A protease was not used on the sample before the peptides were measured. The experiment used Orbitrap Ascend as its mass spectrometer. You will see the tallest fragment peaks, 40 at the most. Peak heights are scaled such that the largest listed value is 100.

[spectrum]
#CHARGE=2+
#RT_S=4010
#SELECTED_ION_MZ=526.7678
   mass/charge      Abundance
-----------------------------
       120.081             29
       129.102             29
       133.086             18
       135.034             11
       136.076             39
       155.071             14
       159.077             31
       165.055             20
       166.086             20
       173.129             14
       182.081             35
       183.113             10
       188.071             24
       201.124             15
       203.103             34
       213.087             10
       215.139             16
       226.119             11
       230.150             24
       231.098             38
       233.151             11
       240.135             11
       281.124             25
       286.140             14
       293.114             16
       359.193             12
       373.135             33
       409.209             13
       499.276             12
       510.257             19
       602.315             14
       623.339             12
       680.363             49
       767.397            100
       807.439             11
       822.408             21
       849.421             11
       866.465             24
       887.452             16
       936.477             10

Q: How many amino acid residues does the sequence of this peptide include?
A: 10 residues in total.

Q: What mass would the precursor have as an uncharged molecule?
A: In daltons, 1051.521, from (m/z − 1.00728) × 2.

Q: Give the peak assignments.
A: [(166.09, "y1"), (409.21, "y3"), (510.26, "y4"), (623.34, "y5"), (680.36, "y6"), (767.40, "y7"), (866.47, "y8"), (286.14, "b3"), (887.45, "b9"), (159.08, "a2"), (359.19, "SGLT internal"), (120.08, "imm(F)")]

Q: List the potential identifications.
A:
  GEVSGLTKDF (confidence 0.99)

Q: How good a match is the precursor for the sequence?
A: Referenced to the computed m/z of 526.7666, the error is +2.3 ppm.

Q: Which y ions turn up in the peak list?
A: y1, y3, y4, y5, y6, y7 and y8.